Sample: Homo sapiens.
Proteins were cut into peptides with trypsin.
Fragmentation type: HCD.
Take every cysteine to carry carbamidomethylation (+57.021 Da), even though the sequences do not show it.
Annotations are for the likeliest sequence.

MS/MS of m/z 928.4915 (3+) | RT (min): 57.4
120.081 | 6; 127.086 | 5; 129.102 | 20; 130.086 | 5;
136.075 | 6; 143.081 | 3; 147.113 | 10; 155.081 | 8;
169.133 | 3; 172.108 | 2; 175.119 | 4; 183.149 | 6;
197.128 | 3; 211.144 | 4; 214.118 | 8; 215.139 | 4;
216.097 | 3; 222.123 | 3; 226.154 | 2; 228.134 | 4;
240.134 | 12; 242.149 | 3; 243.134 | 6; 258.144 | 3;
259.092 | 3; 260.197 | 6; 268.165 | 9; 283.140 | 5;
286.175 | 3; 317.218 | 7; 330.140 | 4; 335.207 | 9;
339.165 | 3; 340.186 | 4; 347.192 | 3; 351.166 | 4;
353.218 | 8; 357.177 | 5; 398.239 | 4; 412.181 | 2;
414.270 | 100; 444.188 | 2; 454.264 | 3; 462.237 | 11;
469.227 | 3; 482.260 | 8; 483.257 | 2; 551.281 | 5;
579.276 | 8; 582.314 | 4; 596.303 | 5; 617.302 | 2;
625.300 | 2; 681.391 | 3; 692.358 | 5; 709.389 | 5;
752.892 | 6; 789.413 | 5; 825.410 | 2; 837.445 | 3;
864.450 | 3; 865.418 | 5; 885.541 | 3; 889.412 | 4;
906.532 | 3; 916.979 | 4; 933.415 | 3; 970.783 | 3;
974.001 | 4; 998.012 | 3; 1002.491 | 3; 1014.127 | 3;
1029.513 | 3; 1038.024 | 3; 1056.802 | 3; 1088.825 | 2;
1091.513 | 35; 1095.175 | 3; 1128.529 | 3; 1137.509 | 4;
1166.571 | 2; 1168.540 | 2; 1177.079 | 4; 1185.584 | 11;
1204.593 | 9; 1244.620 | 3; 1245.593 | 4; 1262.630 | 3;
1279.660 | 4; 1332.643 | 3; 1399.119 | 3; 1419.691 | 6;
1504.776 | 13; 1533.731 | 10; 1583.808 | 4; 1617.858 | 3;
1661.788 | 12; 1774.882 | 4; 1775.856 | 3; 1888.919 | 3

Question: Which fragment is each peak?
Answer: {"y1": 147.113, "y2": 260.197, "y3": 317.218, "y4": 414.270, "y6": 692.358, "y7": 789.413, "y13": 1504.776, "y13++": 752.892, "y14": 1617.858, "y16++": 916.979, "y17++": 974.001, "y18++": 1038.024, "b2": 240.134, "b3": 353.218, "b4": 482.260, "b5": 596.303, "b6": 709.389, "b7": 837.445, "b10": 1166.571, "b11": 1279.660, "b17++": 998.012, "b20++": 1185.584, "b22++": 1262.630, "y1-H2O": 129.102, "y1-NH3": 130.086, "y15-H2O++": 864.450, "y18-NH3++": 1029.513, "b2-H2O": 222.123, "b3-H2O": 335.207, "b5-NH3": 579.276, "b20-NH3++": 1177.079, "a4": 454.264, "a6": 681.391, "int(PG-CO)": 127.086, "int(PG)": 155.081, "int(VP-CO)": 169.133, "int(LP-CO)": 183.149, "int(VP)": 197.128, "int(LP)": 211.144, "int(LE-CO)": 215.139, "int(SQ)": 216.097, "int(NL)": 228.134, "int(LQ)": 242.149, "int(LE)": 243.134, "int(PGL)": 268.165, "int(QNS)": 330.140, "int(LEN-H2O)": 339.165, "int(LPE)": 340.186, "int(LEN)": 357.177, "int(PESFR)": 617.302, "imm. F": 120.081, "imm. Y": 136.075}

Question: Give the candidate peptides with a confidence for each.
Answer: (-17.03)-QKLENLQNSQLPESFRVPYDPGLK (0.90)

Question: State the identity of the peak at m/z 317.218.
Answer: m/z 317.218 = y3; the last 3 residues (GLK), charge 1+.

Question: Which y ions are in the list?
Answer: y1, y2, y3, y4, y6, y7, y13, y14, y16, y17 and y18.

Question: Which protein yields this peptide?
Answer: Phosphatidylinositol 4,5-bisphosphate 3-kinase catalytic subunit gamma isoform (PIK3CG, P48736), residues 769 to 792.

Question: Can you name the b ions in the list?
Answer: b2, b3, b4, b5, b6, b7, b10, b11, b17, b20 and b22.